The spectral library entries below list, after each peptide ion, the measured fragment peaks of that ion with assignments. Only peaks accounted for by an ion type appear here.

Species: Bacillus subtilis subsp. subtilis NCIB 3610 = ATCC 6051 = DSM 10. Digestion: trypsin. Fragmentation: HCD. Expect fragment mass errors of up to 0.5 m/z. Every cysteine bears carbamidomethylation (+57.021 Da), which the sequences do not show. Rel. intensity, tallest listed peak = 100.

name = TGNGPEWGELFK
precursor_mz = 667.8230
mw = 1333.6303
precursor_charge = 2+
# Mass,norm. int.,label
593.2,100,y5
407.2,96,y3
294.2,84,y2
779.4,73,y6
1005.5,56,y8
1062.5,47,y9
330.0,42,b4
503.2,39,y8++
1006.4,30,y8 isotope
531.9,27,y9++
312.1,27,b4-H2O
Conf.: firm

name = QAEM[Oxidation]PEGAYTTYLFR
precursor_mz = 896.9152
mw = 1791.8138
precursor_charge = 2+
# Mass,norm. int.,label
1091.5,100,y9
888.0,92,prec-H2O++
312.2,73,b3-NH3
329.2,72,b3
459.1,59,b4-NH3
963.5,58,y7
458.1,55,b4-H2O
659.3,55,y11++
311.2,54,b3-H2O
800.3,49,y6
1092.6,41,y9 isotope
964.4,35,y7 isotope
322.2,30,y2
1034.4,30,y8
435.4,27,y3
598.2,25,y4
476.1,21,b4
732.9,21,y12++
699.3,19,y5
581.2,16,y4-NH3
Conf.: firm